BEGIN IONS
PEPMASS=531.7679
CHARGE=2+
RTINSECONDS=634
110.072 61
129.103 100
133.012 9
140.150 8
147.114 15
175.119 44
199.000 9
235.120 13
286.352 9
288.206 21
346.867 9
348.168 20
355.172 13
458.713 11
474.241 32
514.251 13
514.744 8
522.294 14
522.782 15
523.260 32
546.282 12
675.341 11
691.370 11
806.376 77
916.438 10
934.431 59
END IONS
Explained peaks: y1 +R = 175.119 | y2 +L = 288.206 | y4 +EE = 546.282 | y5 +E = 675.341 | y6 +M = 806.376 | y7 +Q = 934.431 | y7-H2O^2+ = 458.713 | precursor-NH3^2+ = 523.260
Rank 1: KQMEEELR
Chance of being right: 99%
Close rivals: none
Modified residues: none
Elemental formula: C43H75N13O16S
Calculated monoisotopic mass: 1061.5175 Da
Precursor mass error: +3.5 ppm
Share of listed intensity explained: 42%
Measured neutral mass: 1061.521 Da
Order not shown by the fragments: none

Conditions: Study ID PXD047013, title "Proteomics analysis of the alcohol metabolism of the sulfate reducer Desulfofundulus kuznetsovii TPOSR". Derived from Desulfofundulus sp. TPOSR. Sample conditions: strain: TPOSR (DSM 110707); genome: GCF_011393055.1; material: cells; treatment: lactate (20 mM) as electron donor; time: mid-exponential phase. The proteins were cleaved with trypsin. Run on Orbitrap Exploris 480, fragmented with HCD.